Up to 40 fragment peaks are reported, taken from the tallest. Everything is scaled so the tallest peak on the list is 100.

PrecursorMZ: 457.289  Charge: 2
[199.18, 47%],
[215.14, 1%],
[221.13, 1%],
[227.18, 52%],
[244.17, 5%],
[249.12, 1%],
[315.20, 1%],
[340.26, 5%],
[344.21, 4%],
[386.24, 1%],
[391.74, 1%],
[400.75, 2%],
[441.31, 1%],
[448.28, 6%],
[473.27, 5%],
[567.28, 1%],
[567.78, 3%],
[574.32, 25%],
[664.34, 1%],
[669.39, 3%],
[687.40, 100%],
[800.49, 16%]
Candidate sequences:
1) ILLTSAAPK [very high]
Molecular formula: C42H76N10O12 | Calculated monoisotopic mass: 912.5644 Da | Explained intensity: 97% | Cleavages seen: 7 of 8
Marked peaks:
- y7, 687.40
- b2, 227.18
- a2, 199.18
- y6, 574.32
- y8, 800.49
- parent-18(2+), 448.28
- y5, 473.27
- y2, 244.17
- b3, 340.26
- y7(2+), 344.21
- y7-18, 669.39
- y8(2+), 400.75
- y8-18(2+), 391.74
- y3, 315.20
- b4, 441.31
- y4, 386.24
- int. LT, 215.14

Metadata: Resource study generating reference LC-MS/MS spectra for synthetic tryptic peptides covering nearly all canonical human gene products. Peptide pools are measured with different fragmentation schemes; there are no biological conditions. Experimental condition: run type: standard. These are HCD spectra. Origin: chemical peptide synthesis.